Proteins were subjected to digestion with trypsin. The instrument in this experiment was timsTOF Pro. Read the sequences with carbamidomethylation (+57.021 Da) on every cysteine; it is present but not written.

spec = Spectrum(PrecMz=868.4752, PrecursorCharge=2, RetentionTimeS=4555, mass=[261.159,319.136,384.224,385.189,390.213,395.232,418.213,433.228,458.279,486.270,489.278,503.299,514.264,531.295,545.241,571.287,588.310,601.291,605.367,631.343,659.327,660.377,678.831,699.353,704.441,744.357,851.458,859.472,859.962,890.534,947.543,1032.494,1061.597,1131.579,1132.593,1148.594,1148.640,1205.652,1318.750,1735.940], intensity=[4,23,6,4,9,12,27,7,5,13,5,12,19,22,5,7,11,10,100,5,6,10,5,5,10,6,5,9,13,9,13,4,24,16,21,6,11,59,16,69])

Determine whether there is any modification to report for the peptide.
Nope.

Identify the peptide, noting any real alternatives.
FGNVLGSNGSVVPLFTK (99%)

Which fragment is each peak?
y(3) +FTK 395.23; y(5) +PL 605.37; y(6) +V 704.44; y(8) +SV 890.53; y(9) +G 947.54; y(10) +N 1061.60; y(11) +S 1148.64; y(12) +G 1205.65; y(13) +L 1318.75; b(3) +FGN 319.14; b(4) +V 418.21; b(5) +L 531.30; b(6) +G 588.31; b(11) 1032.49; b(12) +V 1131.58; b(5)-NH3 514.26; b(6)-NH3 571.29; a(4) 390.21; a(5) 503.30; precursor-H2O++ 859.47; precursor-NH3++ 859.96; precursor 1735.94; internal LF 261.16; internal GNVL 384.22